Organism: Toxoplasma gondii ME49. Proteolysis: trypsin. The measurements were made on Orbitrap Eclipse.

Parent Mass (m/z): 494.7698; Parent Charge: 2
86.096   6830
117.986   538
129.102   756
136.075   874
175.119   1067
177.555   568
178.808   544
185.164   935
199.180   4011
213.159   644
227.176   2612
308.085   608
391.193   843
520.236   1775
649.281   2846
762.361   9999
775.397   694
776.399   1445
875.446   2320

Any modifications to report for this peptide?
No modification to report.

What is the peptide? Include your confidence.
LLLEESER (prob. 0.99)

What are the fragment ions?
86.096 is Imm-L/I, 175.119 is y(1), 199.180 is a(2), 227.176 is b(2), 391.193 is y(3), 520.236 is y(4), 649.281 is y(5), 762.361 is y(6), 875.446 is y(7)

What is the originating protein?
Uncharacterized protein (TGME49_312490, S8GCA5), residues 350 to 357.

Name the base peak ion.
That peak, m/z 762.361, is y(6): the last 6 residues (LEESER), charge 1+.

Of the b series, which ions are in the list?
b2.